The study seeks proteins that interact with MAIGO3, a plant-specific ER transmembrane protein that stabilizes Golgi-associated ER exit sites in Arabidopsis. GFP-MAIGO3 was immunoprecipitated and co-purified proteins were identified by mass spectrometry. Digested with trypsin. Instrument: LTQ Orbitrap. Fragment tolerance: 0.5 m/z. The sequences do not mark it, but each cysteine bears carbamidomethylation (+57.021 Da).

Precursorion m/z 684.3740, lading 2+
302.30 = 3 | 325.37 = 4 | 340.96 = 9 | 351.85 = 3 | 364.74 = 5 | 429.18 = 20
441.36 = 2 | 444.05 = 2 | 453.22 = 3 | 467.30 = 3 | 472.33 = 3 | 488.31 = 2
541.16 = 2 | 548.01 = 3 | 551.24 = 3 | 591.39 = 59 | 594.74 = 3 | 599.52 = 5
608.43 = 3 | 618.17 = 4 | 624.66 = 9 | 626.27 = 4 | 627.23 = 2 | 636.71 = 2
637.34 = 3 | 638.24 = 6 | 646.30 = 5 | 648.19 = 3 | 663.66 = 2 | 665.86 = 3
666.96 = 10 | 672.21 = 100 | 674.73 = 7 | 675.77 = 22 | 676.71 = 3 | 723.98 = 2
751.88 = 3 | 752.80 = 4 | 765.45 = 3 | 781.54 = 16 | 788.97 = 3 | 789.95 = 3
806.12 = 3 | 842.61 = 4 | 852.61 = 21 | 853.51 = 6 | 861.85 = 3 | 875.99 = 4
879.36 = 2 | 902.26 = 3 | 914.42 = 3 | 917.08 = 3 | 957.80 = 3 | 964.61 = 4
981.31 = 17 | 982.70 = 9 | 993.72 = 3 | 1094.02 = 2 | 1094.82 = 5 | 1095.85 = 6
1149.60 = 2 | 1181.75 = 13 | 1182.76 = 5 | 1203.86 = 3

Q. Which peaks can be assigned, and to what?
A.
  781.54 y6
  852.61 y7
  1181.75 y10
  591.39 y10++
  488.31 a5
  675.77 p-H2O++
  853.51 y7 isotope
  1182.76 y10 isotope

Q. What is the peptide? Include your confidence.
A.
1) SVSLEAYELTKK (confidence 0.99)